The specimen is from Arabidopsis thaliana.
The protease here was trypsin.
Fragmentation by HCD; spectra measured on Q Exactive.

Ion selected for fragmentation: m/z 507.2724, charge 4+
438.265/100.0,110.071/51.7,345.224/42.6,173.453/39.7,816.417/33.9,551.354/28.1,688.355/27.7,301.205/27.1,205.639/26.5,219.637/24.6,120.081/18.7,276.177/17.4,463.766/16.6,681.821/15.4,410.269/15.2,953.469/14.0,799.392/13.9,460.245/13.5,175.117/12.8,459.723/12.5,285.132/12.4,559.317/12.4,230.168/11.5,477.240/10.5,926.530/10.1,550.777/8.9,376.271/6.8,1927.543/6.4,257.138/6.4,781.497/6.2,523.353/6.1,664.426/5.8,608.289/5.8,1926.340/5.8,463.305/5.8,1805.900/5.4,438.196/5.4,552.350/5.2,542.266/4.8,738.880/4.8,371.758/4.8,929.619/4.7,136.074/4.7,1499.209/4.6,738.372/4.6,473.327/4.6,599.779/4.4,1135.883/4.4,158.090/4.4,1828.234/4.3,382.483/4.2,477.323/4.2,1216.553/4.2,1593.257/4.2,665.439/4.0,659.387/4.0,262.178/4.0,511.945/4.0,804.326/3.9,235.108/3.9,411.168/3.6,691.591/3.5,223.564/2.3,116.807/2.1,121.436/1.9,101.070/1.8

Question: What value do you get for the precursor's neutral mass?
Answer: The value is 2025.060 Da, the product of (m/z − 1.00728) and 4.

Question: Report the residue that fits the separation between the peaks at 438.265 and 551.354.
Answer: Gap: 113.089 | Match: leucine or isoleucine (L/I) | Residue mass: 113.084

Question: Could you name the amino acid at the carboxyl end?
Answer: R, arginine.

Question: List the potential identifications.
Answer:
1) (+229.16)-AHLLFDFHQEVDGLR - almost certain

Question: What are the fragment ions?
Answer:
  101.070 immonium Q
  110.071 immonium H
  120.081 immonium F
  158.090 y1-NH3
  175.117 y1
  219.637 b2^2
  230.168 whole tag
  257.138 int FH-CO
  276.177 b3^2
  285.132 int FH
  301.205 b1
  345.224 y3
  410.269 a2
  438.265 b2
  460.245 y4
  463.766 b6^2
  477.240 y8^2
  523.353 a3
  542.266 y9-NH3^2
  550.777 y9^2
  551.354 b3
  559.317 y5
  599.779 y10-NH3^2
  608.289 y10^2
  664.426 b4
  681.821 y11^2
  688.355 y6
  738.372 y12^2
  738.880 y12^2 M+1
  799.392 y7-NH3
  816.417 y7
  926.530 b6
  953.469 y8